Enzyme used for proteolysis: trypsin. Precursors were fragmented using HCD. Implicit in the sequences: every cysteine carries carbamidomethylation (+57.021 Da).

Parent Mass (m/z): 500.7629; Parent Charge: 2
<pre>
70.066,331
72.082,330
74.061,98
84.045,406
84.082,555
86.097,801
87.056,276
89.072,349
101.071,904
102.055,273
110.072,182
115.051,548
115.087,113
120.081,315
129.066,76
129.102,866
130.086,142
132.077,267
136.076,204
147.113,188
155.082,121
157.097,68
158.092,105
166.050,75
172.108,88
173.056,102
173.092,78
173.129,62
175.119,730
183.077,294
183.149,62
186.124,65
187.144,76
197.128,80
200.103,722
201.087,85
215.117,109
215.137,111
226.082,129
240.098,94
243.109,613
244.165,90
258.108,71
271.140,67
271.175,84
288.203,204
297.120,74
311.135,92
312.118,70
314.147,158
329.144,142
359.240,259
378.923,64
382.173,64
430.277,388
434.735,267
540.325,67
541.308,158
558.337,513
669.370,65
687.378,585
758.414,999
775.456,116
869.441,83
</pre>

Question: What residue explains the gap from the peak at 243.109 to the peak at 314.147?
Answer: The spacing comes out at 71.038. That corresponds to alanine (A), residue mass 71.037.

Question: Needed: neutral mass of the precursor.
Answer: A neutral mass of 999.511 Da follows from (m/z − 1.00728) × 2.

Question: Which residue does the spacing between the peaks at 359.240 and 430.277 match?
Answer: Gap of 71.037 observed, consistent with residue mass 71.037 for alanine (A).

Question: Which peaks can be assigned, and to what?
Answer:
  84.045 imm. E-H2O
  86.097 imm. L/I
  87.056 a1
  101.071 imm. Q
  102.055 imm. E
  115.051 b1
  158.092 y1-NH3
  172.108 internal QA-CO
  173.092 internal AE-CO
  175.119 y1
  183.077 internal AE-H2O
  200.103 internal QA
  201.087 internal AE
  215.117 a2
  226.082 b2-NH3
  240.098 internal EQ-H2O
  243.109 b2
  258.108 internal EQ
  271.140 internal QAA
  271.175 y2-NH3
  288.203 y2
  297.120 b3-NH3
  311.135 internal QAE-H2O
  314.147 b3
  329.144 internal QAE
  359.240 y3
  430.277 y4
  434.735 y8-H2O++
  541.308 y5-NH3
  558.337 y5
  669.370 y6-H2O
  687.378 y6
  758.414 y7
  869.441 y8-NH3

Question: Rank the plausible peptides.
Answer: {"[+43.0058]-AQAEQAALR": "very strong"}

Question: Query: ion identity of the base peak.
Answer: The ion observed at m/z 758.414 is y7. It represents the last 7 residues (AEQAALR), charge 1+.

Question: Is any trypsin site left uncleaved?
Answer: No missed cleavages.

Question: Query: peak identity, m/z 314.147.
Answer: You are looking at b3 at m/z 314.147, which corresponds to the first 3 residues (AQA), charge 1+.